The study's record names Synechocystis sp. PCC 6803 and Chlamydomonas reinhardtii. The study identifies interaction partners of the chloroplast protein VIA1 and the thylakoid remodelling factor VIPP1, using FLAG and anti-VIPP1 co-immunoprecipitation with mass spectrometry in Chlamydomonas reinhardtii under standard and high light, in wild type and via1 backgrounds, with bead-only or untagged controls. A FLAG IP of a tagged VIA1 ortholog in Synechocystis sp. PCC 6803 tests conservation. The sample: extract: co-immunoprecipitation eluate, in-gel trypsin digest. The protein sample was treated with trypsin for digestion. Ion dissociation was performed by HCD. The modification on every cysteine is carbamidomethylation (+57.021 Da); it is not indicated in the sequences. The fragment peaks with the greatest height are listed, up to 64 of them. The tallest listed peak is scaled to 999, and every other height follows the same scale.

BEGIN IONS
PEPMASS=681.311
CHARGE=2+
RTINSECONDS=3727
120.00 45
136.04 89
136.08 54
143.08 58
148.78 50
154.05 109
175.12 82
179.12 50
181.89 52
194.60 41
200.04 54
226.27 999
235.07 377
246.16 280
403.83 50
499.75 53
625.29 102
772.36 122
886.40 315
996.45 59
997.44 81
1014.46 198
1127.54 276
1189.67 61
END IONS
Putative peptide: SM(ox)LQNFYTDAR
Estimated probability: 0.99
Could also be: -
Source protein: Uncharacterized protein (CHLRE_12g497350v5, A0A2K3D3G3)
Protein positions: 332-342
Peak labels:
immonium Y 136.08
y1+ 175.12
b2+ 235.07
y2+ 246.16
y5+ 625.29
y6+ 772.36
y7+ 886.40
y8-H2O+ 996.45
y8-NH3+ 997.44
y8+ 1014.46
y9+ 1127.54